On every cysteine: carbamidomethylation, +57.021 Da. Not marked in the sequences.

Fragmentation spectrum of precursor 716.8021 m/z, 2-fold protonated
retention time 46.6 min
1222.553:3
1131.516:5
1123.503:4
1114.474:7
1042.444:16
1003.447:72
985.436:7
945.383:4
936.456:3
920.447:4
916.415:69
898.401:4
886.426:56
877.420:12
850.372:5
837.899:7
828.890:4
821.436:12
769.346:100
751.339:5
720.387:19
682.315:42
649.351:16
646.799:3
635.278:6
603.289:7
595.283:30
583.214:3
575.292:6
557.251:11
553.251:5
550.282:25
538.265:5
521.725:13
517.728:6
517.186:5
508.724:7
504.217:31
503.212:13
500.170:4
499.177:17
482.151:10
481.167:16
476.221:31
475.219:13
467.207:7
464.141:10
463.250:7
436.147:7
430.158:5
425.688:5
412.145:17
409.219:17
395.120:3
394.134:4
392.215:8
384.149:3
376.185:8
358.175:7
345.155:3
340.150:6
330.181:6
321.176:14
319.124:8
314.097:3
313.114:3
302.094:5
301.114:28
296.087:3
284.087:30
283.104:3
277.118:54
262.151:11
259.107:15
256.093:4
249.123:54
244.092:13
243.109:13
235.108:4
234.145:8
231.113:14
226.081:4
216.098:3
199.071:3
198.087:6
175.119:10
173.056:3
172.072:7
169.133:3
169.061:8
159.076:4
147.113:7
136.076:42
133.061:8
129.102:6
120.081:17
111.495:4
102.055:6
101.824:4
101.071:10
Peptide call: EGDQSFSSGEFSR (confident, 99%)
Mods: none
Mass error: -0.4 ppm
Intensity explained: 41%
Annotated peaks: y_7 at 769.346 | y_9 at 1003.447 | y_8 at 916.415 | y_6 at 682.315 | b_3-H2O at 284.087 | y_5 at 595.283 | internal GDQ at 301.114 | immonium F at 120.081 | y_3 at 409.219 | b_5-H2O at 499.177 | b_4-H2O at 412.145 | y_2 at 262.151 | y_10-H2O²⁺ at 557.251 | immonium Q at 101.071 | y_1 at 175.119 | b_2-H2O at 169.061 | y_10-NH3 at 1114.474 | y_9-H2O at 985.436 | a_1 at 102.055 | y_7-H2O at 751.339 | y_10 at 1131.516 | y_4 at 538.265 | b_4 at 430.158 | b_5 at 517.186 | y_8-H2O at 898.401 | a_2 at 159.076
Another precursor seems to contribute: EFVPPSHTDTNTTAVSAASSK, 3+, precursor 716.35. Ions: y_1 at 147.113 | y_2 at 234.145 | b_2 at 277.118 | y_3 at 321.176 | b_3 at 376.185 | y_4 at 392.215 | y_5 at 463.250 | y_6 at 550.282 | y_7 at 649.351 | y_8 at 720.387 | y_9 at 821.436

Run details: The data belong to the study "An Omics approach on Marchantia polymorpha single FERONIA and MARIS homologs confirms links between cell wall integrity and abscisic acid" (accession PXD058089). The specimen is from Marchantia polymorpha. The sample: run type: fraction series; material: thallus with rhizoids; pooled conditions: Tak-1, Tak-2, Mpfer-1, Mpmri-1; extract: strong cation exchange fractionation; fraction: SCX fraction 5. Digestion: trypsin. The peptide ions were fragmented by HCD; the mass spectrometer was Q Exactive Plus.